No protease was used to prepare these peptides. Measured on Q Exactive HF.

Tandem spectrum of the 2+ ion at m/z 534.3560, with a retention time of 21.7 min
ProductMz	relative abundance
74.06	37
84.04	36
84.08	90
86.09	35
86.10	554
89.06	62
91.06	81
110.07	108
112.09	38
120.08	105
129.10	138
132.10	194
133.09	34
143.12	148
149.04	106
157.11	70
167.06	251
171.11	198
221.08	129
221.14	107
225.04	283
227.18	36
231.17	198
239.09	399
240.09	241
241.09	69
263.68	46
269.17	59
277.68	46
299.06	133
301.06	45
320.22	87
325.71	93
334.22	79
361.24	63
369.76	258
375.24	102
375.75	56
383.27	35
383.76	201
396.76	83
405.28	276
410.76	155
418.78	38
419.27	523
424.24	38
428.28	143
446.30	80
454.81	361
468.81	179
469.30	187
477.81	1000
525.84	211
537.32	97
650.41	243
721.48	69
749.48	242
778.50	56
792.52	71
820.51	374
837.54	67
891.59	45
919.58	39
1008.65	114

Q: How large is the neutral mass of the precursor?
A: Taking the proton mass 1.00728 off the m/z and then multiplying by 2 gives 1066.697 Da.

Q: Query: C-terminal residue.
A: L/I, that is, leucine or isoleucine.

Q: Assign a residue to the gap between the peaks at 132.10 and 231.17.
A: The gap amounts to 99.07; the matching residue is valine (V) at residue mass 99.07.

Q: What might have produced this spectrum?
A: RQRLLVAVL (99%)

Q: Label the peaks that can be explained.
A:
mz,ion
84.04,imm Q-17
86.10,imm L/I
112.09,imm R-17
132.10,y1
231.17,y2
269.17,b4-17^2
277.68,b4^2
325.71,b5-17^2
334.22,b5^2
375.24,b6-17^2
383.27,y4-18
383.76,b6^2
410.76,b7-17^2
419.27,b7^2
424.24,b3-17
468.81,b8^2
525.84,prec-17^2
537.32,b4-17
650.41,b5-17
749.48,b6-17
820.51,b7-17
837.54,b7
919.58,b8-17

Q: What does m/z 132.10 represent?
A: mz=132.10; ion=y1; description=the last residue (L), charge 1+

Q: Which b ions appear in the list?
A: b4, b5, b6, b7 and b8.

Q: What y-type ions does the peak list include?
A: y1 and y2.